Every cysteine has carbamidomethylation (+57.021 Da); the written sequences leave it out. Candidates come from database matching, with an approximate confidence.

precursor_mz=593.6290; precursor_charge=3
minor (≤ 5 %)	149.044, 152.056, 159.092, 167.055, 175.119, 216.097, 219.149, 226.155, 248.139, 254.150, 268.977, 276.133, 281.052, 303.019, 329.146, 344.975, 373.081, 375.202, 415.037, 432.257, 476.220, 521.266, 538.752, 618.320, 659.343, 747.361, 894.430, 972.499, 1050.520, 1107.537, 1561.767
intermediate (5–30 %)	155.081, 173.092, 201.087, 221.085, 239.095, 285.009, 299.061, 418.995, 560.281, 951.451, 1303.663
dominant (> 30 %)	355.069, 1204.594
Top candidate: AEQFVPGVGFEADREK, 0.99
Modified residues: none
Error: +0.9 ppm
Intensity explained: 37%
Cleavages seen: 11 of 15
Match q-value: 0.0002
Measured neutral mass: 1777.865 Da
Order not fixed by the main ion series: A1-E2, A12-D13, R14-K16
Explained peaks: a2+ 173.092 | b2+ 201.087 | VPG internal 254.150 | b3+ 329.146 | QFV internal 375.202 | y3+ 432.257 | y5+ 618.320 | y6+ 747.361 | y7+ 894.430 | y8+ 951.451 | y9+ 1050.520 | y10+ 1107.537 | y11+ 1204.594 | y12+ 1303.663 | y14-NH3+ 1561.767

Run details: organism=Caenorhabditis elegans. Experimental condition: material: whole worm lysate, RNA bait pulldown; time: gravid adult; medium: NGM plates with E. coli HB101. For digestion, trypsin was used. Tandem mass spectra were obtained on Q Exactive. Multiply charged fragments may be listed at their singly charged m/z, since the data were charge-deconvoluted.